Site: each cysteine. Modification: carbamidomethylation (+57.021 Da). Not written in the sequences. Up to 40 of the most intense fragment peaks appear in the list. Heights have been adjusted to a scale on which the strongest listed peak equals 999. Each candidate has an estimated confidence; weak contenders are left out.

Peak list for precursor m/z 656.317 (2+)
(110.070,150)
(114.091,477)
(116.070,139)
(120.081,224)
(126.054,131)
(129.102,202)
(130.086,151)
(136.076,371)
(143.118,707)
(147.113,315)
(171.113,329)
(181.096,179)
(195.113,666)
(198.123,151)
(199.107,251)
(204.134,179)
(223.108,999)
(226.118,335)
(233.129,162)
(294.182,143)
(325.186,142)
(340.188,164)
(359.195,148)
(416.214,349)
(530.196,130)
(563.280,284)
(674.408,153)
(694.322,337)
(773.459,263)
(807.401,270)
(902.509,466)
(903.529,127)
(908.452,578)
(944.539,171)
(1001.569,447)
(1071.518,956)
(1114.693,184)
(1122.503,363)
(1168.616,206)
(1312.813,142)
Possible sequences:
#1 [Acetyl]-TPYTIMFGPDK (confidence 0.99)
Elemental formula: C61H90N12O18S; Protein match: Calnexin (CANX, P27824); Protein's organism: Homo sapiens; Observed mass: 1310.619 Da
Matched peaks:
a1 116.070
F immonium 120.081
y1-H2O 129.102
y1-NH3 130.086
Y immonium 136.076
y1 147.113
b2-H2O 223.108
y3 359.195
y4 416.214
y5 563.280
y6 694.322
y7 807.401
y8 908.452
y9 1071.518

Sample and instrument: In terms of species, the sample is from Homo sapiens. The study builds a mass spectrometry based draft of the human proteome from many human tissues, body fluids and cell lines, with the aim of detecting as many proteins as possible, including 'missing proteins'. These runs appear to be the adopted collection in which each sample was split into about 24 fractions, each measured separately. The protease here was trypsin. Note that fragmentation was by HCD.